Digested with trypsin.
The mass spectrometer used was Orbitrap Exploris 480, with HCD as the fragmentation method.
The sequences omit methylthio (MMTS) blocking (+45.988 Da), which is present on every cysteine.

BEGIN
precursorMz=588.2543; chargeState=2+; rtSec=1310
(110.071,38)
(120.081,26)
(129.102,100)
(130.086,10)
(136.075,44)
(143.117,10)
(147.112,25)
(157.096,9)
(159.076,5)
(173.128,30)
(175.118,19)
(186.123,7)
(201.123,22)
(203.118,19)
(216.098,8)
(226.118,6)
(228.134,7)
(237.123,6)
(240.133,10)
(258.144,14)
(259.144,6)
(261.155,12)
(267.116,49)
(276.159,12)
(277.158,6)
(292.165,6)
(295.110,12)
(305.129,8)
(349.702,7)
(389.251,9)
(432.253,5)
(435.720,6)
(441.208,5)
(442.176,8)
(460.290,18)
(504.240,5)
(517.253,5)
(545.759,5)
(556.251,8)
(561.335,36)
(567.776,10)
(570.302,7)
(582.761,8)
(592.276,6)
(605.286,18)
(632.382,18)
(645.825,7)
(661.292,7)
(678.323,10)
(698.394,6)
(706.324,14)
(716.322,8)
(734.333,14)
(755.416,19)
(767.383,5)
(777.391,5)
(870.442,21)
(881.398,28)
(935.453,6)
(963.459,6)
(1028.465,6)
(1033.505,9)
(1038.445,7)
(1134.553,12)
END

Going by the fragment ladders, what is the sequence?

The precursor is at m/z 588.2543, its charge is 2+, and its neutral mass is 1174.494 Da.

With water plus a proton (19.018) as the starting point, the y ladder from the C-terminus reads:
y1 147.112: +128.094 = K
y2 261.155: +114.043 = N
y4 504.240: +243.085 = possibly D + Q, or E + N, or G + W
y5 605.286: +101.046 = T
y6 734.333: +129.047 = E
y7 881.398: +147.065 = F
y8 1028.465: +147.067 = F
End of the y ladder to MH+: 147.04 = M(+15.99)

The b-ion series, read from the N-terminus, with a start of 1.007 (one proton):
b2 295.110: +294.103 = possibly F + M(+15.99), or M + Y
b3 442.176: +147.066 = F

These singly charged ions give only part of the sequence: M(ox)FFET<gap 243.085>NK.

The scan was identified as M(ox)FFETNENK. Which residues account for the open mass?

Gap 243.085 -> NE (243.086)
Peptide mass: 1174.496 Da (calculated).

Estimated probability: 0.99
Peak annotations: y(1)-H2O = 129.10; a(2) = 267.12; y(7) = 881.40; immonium F = 120.08; y(1) = 147.11; y(5) = 605.29; y(6) = 734.33; b(2) = 295.11; y(2) = 261.16; y(1)-NH3 = 130.09; parent-CH4SO++ = 556.25; b(3) = 442.18; y(6)-H2O = 716.32; y(8) = 1028.47; y(4) = 504.24